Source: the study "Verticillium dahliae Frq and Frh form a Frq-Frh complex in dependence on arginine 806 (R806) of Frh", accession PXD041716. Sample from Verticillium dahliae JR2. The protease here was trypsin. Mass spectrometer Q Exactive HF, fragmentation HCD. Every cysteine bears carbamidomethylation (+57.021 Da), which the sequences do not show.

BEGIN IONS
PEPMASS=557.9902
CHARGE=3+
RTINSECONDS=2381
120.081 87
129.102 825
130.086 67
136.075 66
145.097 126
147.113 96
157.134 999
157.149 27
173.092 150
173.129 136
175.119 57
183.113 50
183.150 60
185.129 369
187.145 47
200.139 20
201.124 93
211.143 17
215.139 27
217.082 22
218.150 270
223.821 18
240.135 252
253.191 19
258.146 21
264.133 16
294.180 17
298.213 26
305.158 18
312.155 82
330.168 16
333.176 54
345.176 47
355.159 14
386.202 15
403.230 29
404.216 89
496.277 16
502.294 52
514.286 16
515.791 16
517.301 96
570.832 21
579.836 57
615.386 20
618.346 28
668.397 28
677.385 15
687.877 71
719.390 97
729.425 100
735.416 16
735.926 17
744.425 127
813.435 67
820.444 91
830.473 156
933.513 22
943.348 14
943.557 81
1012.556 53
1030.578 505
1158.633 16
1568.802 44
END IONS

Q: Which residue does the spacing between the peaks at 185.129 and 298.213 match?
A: The step is 113.084; leucine or isoleucine (L/I) has residue mass 113.084 and matches it.

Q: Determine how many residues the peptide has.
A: The peptide has 16 residues.

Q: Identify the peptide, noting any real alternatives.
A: AILSEKPLTTTLADAK
Confidence: near certain, 99%

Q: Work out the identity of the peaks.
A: 129.102 is y1-H2O | 130.086 is y1-NH3 | 147.113 is y1 | 157.134 is a2 | 183.150 is int. PL-CO | 185.129 is b2 | 187.145 is int. LT-CO | 200.139 is y2-H2O | 201.124 is y2-NH3 | 211.143 is int. PL | 215.139 is int. LT | 217.082 is int. SE | 218.150 is y2 | 240.135 is int. EK-H2O | 258.146 is int. EK | 298.213 is b3 | 312.155 is int. LSE-H2O | 330.168 is int. LSE | 333.176 is y3 | 345.176 is int. SEK | 386.202 is y4-H2O | 404.216 is y4 | 496.277 is b5-H2O | 514.286 is b5 | 515.791 is y10(2+) | 517.301 is y5 | 570.832 is y11-H2O(2+) | 579.836 is y11(2+) | 618.346 is y6 | 687.877 is y13(2+) | 719.390 is y7 | 735.416 is y14-H2O(2+) | 744.425 is y14(2+) | 820.444 is y8 | 933.513 is y9 | 1012.556 is y10-H2O | 1030.578 is y10
Likely also present: TALTNLVNAAK (2+), giving 173.092 is b2 | 403.230 is y4 | 615.386 is y6 | 729.425 is y7 | 830.473 is y8 | 943.557 is y9